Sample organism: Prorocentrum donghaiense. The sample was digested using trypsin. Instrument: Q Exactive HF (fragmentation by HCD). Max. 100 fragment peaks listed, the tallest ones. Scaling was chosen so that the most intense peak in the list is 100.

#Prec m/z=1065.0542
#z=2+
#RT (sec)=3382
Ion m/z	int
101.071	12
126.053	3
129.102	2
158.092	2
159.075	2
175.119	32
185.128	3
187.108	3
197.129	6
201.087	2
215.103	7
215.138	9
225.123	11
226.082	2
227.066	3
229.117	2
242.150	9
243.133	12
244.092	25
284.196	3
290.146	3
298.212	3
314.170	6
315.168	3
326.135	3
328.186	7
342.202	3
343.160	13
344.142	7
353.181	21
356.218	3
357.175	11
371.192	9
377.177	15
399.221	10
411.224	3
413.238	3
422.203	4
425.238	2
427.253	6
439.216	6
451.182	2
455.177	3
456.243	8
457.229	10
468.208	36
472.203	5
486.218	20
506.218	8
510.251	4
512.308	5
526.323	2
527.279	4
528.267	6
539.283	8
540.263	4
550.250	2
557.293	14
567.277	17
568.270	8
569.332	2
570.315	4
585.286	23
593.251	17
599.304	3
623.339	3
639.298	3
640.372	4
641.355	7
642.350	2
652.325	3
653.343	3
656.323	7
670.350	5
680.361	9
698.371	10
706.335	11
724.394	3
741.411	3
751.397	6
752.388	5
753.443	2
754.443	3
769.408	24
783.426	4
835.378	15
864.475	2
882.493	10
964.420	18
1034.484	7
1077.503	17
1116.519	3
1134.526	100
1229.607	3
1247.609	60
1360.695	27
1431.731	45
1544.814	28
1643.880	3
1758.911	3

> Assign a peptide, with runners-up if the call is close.
  ELQDVIAILGLEELSESDR (prob. 99%)

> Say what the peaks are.
101.071: Imm-Q
158.092: y1-NH3
175.119: y1
185.128: internal IA
187.108: internal DV-CO
215.103: internal DV
215.138: a2
225.123: b2-H2O
242.150: internal LQ
243.133: b2
244.092: internal QD
284.196: internal VIA
290.146: y2
298.212: internal IAI
328.186: internal DVI
343.160: internal QDV
353.181: b3-H2O
357.175: internal LQD
371.192: b3
377.177: y3
399.221: internal DVIA
413.238: internal LGLE
456.243: internal LQDV
468.208: b4-H2O
486.218: b4
506.218: y4
557.293: a5
567.277: b5-H2O
585.286: b5
593.251: y5
680.361: b6-H2O
698.371: b6
706.335: y6
741.411: a7
751.397: b7-H2O
752.388: b7-NH3
769.408: b7
835.378: y7
864.475: b8-H2O
882.493: b8
964.420: y8
1077.503: y9
1116.519: y10-H2O
1134.526: y10
1229.607: y11-H2O
1247.609: y11
1360.695: y12
1431.731: y13
1544.814: y14
1643.880: y15
1758.911: y16

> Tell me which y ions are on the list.
y1, y2, y3, y4, y5, y6, y7, y8, y9, y10, y11, y12, y13, y14, y15 and y16.

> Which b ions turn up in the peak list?
b2, b3, b4, b5, b6, b7 and b8.

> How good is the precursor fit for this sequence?
The calculated m/z comes out at 1065.0522, for an error of +1.8 ppm.